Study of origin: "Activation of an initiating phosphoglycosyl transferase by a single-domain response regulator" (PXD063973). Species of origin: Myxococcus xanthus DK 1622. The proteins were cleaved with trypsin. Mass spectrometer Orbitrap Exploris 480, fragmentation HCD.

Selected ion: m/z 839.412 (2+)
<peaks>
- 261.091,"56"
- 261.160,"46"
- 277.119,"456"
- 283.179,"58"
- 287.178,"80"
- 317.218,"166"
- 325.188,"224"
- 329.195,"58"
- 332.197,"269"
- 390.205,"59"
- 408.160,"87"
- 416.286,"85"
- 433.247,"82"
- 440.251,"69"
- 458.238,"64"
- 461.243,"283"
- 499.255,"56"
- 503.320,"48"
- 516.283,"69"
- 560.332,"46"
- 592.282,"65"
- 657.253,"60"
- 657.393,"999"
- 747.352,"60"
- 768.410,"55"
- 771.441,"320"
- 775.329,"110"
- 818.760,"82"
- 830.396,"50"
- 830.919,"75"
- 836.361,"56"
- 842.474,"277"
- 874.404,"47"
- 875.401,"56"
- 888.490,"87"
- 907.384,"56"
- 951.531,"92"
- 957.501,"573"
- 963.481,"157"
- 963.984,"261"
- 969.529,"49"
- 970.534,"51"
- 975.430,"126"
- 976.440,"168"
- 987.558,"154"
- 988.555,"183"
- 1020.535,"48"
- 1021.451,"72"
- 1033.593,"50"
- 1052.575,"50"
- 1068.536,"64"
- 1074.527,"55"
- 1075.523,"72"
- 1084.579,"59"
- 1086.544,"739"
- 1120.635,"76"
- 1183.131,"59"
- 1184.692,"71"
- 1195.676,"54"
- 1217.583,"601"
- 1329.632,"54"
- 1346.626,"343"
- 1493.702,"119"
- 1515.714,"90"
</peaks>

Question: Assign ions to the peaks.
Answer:
317.218  y3 +VAK
416.286  y4 +V
503.320  y5 +S
657.393  y7 +PG
771.441  y8 +N
842.474  y9 +A
957.501  y10 +D
1086.544  y11 +E
1217.583  y12 +M
1346.626  y13 +E
1493.702  y14 +F
747.352  y14++
332.197  b3 +ALF
461.243  b4 +E
592.282  b5 +M
836.361  b7 +ED
907.384  b8 +A
1068.536  y11-H2O
433.247  a4
830.396  p-H2O++
261.091  int EM
261.160  int LF
277.119  int FE
390.205  int LFE
408.160  int FEM
440.251  int PGSVV

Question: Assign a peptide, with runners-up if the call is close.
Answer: ALFEMEDANPGSVVAK [almost certain, 99%]

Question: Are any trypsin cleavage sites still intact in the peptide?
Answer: Zero missed sites.

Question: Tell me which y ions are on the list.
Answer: y3, y4, y5, y7, y8, y9, y10, y11, y12, y13 and y14.

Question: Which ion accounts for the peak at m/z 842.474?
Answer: The peak at m/z 842.474 is assigned to y9, which represents the last 9 residues (ANPGSVVAK), charge 1+.

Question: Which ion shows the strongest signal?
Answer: m/z 657.393: y7, the last 7 residues (PGSVVAK), charge 1+.